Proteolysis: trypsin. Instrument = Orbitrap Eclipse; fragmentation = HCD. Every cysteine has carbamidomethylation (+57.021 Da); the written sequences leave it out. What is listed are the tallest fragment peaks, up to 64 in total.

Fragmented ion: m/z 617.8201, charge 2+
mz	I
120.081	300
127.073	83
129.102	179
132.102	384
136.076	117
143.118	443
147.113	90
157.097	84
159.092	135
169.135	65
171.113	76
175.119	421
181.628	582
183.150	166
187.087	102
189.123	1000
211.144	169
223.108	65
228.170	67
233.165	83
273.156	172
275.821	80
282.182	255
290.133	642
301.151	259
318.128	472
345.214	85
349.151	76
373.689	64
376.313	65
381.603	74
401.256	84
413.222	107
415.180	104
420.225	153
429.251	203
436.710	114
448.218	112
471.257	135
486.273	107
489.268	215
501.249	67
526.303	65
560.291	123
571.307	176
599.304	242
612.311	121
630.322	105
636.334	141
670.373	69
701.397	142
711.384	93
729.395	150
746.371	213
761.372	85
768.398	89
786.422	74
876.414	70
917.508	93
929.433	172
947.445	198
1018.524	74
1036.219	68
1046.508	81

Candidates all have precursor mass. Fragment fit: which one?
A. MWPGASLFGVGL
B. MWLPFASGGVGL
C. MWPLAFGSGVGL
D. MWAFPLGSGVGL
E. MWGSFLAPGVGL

Answer C: MWPLAFGSGVGL.

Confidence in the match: 99%
Ions assigned: 132.10 -> y1+ | 189.12 -> y2+ | 345.21 -> y4+ | 489.27 -> y6+ | 636.33 -> y7+ | 917.51 -> y10+ | 318.13 -> b2+ | 415.18 -> b3+ | 599.30 -> b5+ | 746.37 -> b6+ | 947.45 -> b9+ | 1046.51 -> b10+ | 171.11 -> y2-H2O+ | 471.26 -> y6-H2O+ | 929.43 -> b9-H2O+ | 290.13 -> a2+ | 571.31 -> a5+ | 1018.52 -> a10+ | 129.10 -> internal GV-CO | 157.10 -> internal GV | 183.15 -> internal PL-CO | 211.14 -> internal PL | 282.18 -> internal PLA | 301.15 -> internal GSGV | 349.15 -> internal FGSG | 429.25 -> internal PLAF | 486.27 -> internal PLAFG | 120.08 -> F immonium | 159.09 -> W immonium